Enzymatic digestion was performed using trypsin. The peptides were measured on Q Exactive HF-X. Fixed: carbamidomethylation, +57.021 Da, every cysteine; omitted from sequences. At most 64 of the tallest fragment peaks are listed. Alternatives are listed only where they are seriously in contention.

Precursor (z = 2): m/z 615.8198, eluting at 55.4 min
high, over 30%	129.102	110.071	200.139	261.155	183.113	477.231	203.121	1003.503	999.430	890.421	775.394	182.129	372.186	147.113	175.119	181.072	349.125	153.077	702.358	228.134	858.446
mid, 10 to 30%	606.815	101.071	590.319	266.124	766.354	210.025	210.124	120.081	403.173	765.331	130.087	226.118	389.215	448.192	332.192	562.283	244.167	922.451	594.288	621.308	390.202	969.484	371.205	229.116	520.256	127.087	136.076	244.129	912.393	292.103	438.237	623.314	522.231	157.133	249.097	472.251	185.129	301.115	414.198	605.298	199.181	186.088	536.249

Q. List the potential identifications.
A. QVLDGQLSENK
Est. probability: 99%
Alternative assignments: none in contention

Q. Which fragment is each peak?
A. 101.071 is a1; 129.102 is y1-H2O; 130.087 is y1-NH3; 147.113 is y1; 200.139 is a2; 210.124 is b2-H2O; 228.134 is b2; 244.129 is y2-NH3; 261.155 is y2; 301.115 is int. DGQ; 372.186 is y3-H2O; 390.202 is y3; 414.198 is int. LDGQ; 438.237 is b4-H2O; 477.231 is y4; 590.319 is y5; 606.815 is precursor-H2O++; 623.314 is b6-H2O; 775.394 is y7; 890.421 is y8; 1003.503 is y9